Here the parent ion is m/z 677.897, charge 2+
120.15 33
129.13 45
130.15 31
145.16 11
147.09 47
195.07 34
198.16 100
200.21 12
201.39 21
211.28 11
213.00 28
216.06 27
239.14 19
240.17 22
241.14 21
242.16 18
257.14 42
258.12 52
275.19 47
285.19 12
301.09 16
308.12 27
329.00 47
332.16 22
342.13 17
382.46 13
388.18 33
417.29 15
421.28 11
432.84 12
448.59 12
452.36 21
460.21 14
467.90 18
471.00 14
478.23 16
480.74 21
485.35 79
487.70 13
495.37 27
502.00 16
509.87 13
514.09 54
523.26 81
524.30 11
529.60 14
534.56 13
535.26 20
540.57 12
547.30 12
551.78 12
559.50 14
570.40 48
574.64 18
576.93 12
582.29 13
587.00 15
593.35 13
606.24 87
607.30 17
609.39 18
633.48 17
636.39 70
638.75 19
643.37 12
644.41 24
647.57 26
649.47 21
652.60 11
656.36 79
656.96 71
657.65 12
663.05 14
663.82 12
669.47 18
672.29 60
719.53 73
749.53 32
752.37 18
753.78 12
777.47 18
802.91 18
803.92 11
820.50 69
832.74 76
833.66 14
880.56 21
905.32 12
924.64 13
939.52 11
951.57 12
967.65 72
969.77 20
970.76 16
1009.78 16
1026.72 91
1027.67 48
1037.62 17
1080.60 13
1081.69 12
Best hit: [Carbamyl]-TAIGHILAFLQK [probable]
Modified residues: carbamylation on the N-terminus
Calculated monoisotopic mass: 1353.7769 Da
Share of listed intensity explained: 52%
Bonds covered: 11 of 11
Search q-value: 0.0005
Observed mass: 1353.779 Da
Order not shown by the fragments: none
Peak labels: 198.16: b2-H2O, 1026.72: y9, 606.24: y5, 523.26: b5, 485.35: y8^2+, 832.74: y7, 719.53: y6, 967.65: b9, 636.39: b6, 820.50: b8, 514.09: y9^2+, 1027.67: y9 M+1, 570.40: y10^2+, 147.09: y1, 275.19: y2, 329.00: b3, 129.13: y1-H2O, 257.14: y2-H2O, 388.18: y3, 120.15: F immonium, 749.53: b7, 216.06: b2, 495.37: a5, 535.26: y4, 969.77: y8, 607.30: y5 M+1, 301.09: a3, 833.66: y7 M+1, 1080.60: b10, 524.30: b5 M+1, 145.16: b1

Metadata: Taxon: Methylorubrum extorquens PA1. Sample conditions: strain: PA1; material: bacterial cells. Digestion was done with trypsin. Fragment spectra were generated by HCD and measured on Orbitrap Fusion. Fragment masses are of low resolution, good to about 0.5 m/z.